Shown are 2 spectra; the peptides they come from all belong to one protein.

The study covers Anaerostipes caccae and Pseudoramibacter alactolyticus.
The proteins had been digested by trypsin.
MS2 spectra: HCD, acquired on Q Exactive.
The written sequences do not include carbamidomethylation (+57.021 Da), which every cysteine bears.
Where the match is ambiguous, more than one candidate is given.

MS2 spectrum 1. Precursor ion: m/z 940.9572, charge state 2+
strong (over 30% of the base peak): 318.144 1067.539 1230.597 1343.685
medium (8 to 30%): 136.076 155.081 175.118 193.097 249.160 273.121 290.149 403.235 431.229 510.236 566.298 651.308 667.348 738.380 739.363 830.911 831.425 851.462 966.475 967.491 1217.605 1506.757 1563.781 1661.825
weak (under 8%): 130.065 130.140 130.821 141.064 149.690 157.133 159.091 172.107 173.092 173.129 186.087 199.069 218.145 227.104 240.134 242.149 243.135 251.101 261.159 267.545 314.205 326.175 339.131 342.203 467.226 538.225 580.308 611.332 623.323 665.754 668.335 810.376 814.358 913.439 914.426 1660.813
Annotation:
y10 1230.60
y9 1067.54
b3 318.14
y11 1343.69
imm Y 136.08
internal PG 155.08
y8 966.48
y7 851.46
internal PGYL 431.23
y13 1563.78
y6 738.38
y14++ 830.91
y5 667.35
a5 510.24
a2 193.10
a3 290.15
y1 175.12
y12 1506.76
y14 iso1 1661.83
b6 651.31
y14 1660.81
y3 467.23
b5 538.23
y4 580.31
a6 623.32
Peptide call: GYPGYLYTDLASLYER 99%

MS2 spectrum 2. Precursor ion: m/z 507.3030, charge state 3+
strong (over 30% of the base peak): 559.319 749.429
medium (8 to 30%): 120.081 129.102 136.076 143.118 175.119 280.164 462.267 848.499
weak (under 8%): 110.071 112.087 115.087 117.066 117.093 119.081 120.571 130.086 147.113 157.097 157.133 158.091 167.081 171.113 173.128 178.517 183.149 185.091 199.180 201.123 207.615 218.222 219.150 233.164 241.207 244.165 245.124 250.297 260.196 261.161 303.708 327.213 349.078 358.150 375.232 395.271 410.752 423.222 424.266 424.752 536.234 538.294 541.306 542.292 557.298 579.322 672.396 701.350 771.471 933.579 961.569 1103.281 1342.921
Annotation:
y5 559.32
b7 749.43
b8 848.50
y5++ 280.16
a2 143.12
y4 462.27
y1 175.12
y3 375.23
y6 672.40
b3 327.21
internal PS 185.09
b5++ 261.16
y5-NH3 542.29
y5-H2O 541.31
b8++ 424.75
b2 171.11
y2-NH3 245.12
internal SL 201.12
internal PPID 423.22
internal PS-H2O 167.08
internal SL-CO 173.13
imm R-NH3 112.09
internal PS-CO 157.10
b4 424.27
y7 771.47
y1-NH3 158.09
Peptide call: GIRPPIDVLPSLSR 99%

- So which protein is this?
  V-type ATP synthase beta chain (atpB, E6MFQ1, Pseudoramibacter alactolyticus).

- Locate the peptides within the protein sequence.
  GYPGYLYTDLASLYER (272-287), GIRPPIDVLPSLSR (337-350).

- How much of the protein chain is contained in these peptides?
  The sequence coverage is 30 of 464 residues, equal to 6%.